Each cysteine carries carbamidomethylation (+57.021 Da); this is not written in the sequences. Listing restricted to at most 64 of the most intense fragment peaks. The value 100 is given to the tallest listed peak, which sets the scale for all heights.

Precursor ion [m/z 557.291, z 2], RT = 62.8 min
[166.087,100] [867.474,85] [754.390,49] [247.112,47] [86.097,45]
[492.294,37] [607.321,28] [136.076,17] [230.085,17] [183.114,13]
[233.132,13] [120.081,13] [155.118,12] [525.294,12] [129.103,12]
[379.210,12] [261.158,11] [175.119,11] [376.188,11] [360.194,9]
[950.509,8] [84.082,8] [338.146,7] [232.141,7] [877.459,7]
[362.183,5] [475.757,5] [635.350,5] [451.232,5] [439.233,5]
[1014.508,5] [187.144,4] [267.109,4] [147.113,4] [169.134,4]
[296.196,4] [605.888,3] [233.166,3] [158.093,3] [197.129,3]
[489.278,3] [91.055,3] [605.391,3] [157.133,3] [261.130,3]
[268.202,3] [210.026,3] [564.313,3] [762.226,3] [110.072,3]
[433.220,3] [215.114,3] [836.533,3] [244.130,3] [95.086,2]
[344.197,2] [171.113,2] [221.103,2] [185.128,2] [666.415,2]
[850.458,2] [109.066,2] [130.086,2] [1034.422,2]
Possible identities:
  VM[+15.9949]LFDLFGR (prob. 99%)
Modifications: oxidation on M2 | Chemical formula: C52H80N12O13S | Theoretical neutral mass: 1112.5689 Da | Protein: Uncharacterized protein (FUG_LOCUS477340, A0A4E9EJQ4) | Organism: Gibberella zeae
Assignments: 86.097 immonium L/I, 120.081 immonium F, 158.093 y1-NH3+, 175.119 y1+, 183.114 b2-CH4SO+, 215.114 y2-NH3+, 232.141 y2+, 247.112 b2+, 296.196 b3-CH4SO+, 360.194 b3+, 362.183 y3-NH3+, 376.188 LFD internal, 379.210 y3+, 492.294 y4+, 525.294 parent-CH4SO++, 607.321 y5+, 754.390 y6+, 867.474 y7+, 950.509 y8-CH4SO+, 1014.508 y8+

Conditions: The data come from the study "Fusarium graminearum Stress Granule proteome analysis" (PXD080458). Origin (species): Fusarium graminearum. The study characterises heat shock-induced stress granule-like structures in the wheat pathogen Fusarium graminearum, using purification followed by RNA-seq and proteomics. Proteins in the stress granule-enriched fraction were compared with whole-cell lysate under heat shock to find putative stress granule components, such as the mRNA export factor FgYra1. The sample: extract: stress granule-enriched fraction. Digestion was done with trypsin. Mass spectrometer used: Q Exactive.